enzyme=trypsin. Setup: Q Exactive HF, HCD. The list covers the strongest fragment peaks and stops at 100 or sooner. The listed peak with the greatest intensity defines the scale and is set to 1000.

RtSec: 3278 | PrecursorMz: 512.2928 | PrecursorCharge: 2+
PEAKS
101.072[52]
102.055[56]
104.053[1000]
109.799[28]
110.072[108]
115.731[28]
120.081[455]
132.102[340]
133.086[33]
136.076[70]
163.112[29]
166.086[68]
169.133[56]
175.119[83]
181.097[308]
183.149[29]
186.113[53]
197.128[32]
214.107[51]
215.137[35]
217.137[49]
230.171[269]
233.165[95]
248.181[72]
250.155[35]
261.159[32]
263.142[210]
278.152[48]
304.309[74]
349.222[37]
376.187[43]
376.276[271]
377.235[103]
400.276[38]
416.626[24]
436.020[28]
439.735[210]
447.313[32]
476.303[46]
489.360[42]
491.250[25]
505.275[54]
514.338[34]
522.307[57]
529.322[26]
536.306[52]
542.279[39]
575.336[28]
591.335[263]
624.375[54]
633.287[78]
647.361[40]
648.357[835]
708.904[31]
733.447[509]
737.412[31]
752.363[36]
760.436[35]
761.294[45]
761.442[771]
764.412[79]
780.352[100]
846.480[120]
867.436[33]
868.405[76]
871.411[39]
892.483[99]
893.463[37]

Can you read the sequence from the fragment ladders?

The precursor appears at m/z 512.2928 with charge 2+; its neutral mass is 1022.571 Da.

b-ion ladder, read starting at the N-terminus, from a single proton (1.007):
b1 377.235: +376.228 = F with the terminal +229.16
b2 476.303: +99.068 = V
b3 591.335: +115.032 = D
b4 648.357: +57.022 = G
b5 761.442: +113.085 = L/I
b6 892.483: +131.041 = M
From: last b ion; to: whole peptide (MH+ - H2O); difference: 113.08 = L/I

(tmt)-FVDGLMI matches; calculated mass 1022.567 Da. Note that the steps do not separate L from I.

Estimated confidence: fairly high, 95%
Labelled peaks: y1 = 132.102 | y2 = 263.142 | b1 = 377.235 | b2 = 476.303 | b3 = 591.335 | b4 = 648.357 | b5 = 761.442 | b6 = 892.483 | a5 = 733.447 | imm(M) = 104.053 | imm(F) = 120.081 | tag ion = 230.171